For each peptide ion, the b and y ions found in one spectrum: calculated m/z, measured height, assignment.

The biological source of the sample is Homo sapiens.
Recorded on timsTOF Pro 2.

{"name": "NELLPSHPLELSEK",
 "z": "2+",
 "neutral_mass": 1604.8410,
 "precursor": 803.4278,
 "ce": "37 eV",
 "m_z": [244.093, 357.177, 363.187, 470.261, 476.271, 567.314, 605.314, 791.405, 815.451, 952.510, 1001.541, 1039.542, 1136.595, 1243.668, 1249.679],
 "y": [38, 100, 52, 48, 50, 17, 28, 50, 48, 31, 36, 24, 94, 11, 28],
 "assignment": ["b_2", "b_3", "y_3", "b_4", "y_4", "b_5", "y_5", "b_7", "y_7", "y_8", "b_9", "y_9", "y_10", "b_11", "y_11"]}

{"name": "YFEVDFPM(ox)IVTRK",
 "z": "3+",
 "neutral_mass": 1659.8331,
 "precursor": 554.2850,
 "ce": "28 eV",
 "m_z": [404.262, 430.755, 503.330, 504.289, 539.250, 611.337, 616.414, 675.858, 749.392, 860.502, 1007.571, 1045.434],
 "y": [50, 100, 48, 13, 57, 46, 66, 54, 25, 40, 47, 25],
 "assignment": ["y_3", "y_7^2", "y_4", "y_8^2", "b_4", "y_10^2", "y_5", "y_11^2", "y_12^2", "y_7", "y_8", "b_8"]}

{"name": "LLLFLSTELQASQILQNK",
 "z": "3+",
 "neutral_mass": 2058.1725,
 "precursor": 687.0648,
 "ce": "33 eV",
 "m_z": [227.175, 261.156, 340.259, 372.224, 389.214, 415.740, 487.328, 502.298, 515.288, 571.830, 600.412, 615.382, 687.444, 743.441, 786.933, 788.492, 830.473, 901.510, 917.009, 917.534, 1029.569, 1030.618, 1142.653, 1158.677, 1271.695, 1444.805, 1557.889],
 "y": [30, 52, 54, 76, 41, 49, 33, 55, 43, 41, 28, 47, 34, 50, 22, 24, 100, 34, 22, 42, 37, 45, 35, 31, 20, 16, 15],
 "assignment": ["b_2", "y_2", "b_3", "y_6^2", "y_3", "y_7^2", "b_4", "y_4", "y_9^2", "y_10^2", "b_5", "y_5", "b_6", "y_6", "y_14^2", "b_7", "y_7", "y_8", "y_16^2", "b_8", "y_9", "b_9", "y_10", "b_10", "y_11", "b_13", "b_14"]}